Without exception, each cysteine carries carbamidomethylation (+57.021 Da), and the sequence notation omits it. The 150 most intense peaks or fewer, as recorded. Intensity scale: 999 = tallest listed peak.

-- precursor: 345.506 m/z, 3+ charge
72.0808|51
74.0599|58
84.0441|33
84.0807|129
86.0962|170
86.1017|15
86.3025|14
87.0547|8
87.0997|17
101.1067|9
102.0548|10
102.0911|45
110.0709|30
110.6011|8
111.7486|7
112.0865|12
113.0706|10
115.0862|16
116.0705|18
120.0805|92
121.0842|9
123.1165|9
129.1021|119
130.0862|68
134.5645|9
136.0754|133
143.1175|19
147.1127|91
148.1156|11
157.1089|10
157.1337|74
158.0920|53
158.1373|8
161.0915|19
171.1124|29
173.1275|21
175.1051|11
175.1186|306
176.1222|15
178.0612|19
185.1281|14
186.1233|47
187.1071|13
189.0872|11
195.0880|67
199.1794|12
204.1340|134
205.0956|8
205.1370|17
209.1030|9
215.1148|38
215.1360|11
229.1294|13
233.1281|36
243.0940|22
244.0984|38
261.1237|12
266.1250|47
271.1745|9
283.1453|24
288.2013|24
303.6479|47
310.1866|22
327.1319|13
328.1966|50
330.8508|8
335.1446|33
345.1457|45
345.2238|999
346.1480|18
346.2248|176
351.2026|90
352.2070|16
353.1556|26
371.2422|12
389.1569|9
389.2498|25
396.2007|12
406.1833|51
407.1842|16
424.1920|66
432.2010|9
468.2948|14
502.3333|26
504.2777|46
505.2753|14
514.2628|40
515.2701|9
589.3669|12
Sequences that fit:
  GHASAPYFGK (confidence 99%)
Calculated monoisotopic mass: 1033.4981 Da
Species: Homo sapiens
Order not fixed by the main ion series: G1-H2
Assignments: y2 = 204.13; Imm-Y = 136.08; Imm-K-NH3 = 84.08; y1-H2O = 129.10; Imm-F = 120.08; y1 = 147.11; y3 = 351.20; y1-NH3 = 130.09; b2 = 195.09; b5 = 424.19; y1^2+ = 74.06; b5-H2O = 406.18; b3 = 266.13; y2-H2O = 186.12; y4 = 514.26; b4-H2O = 335.14; Imm-H = 110.07; b4 = 353.16; y2 isotope = 205.14; y3 isotope = 352.21; b5-H2O isotope = 407.18; y2-NH3 = 187.11; b6^2+ = 261.12; a5 = 396.20; y1 isotope = 148.12; y4 isotope = 515.27; Imm-F isotope = 121.08; Imm-K = 101.11

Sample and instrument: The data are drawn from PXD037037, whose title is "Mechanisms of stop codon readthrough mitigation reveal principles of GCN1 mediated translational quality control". Organisms in this study: Caenorhabditis elegans and Homo sapiens. Proteins were proteolysed with trypsin. The instrument was Q Exactive HF, and the fragmentation method was HCD.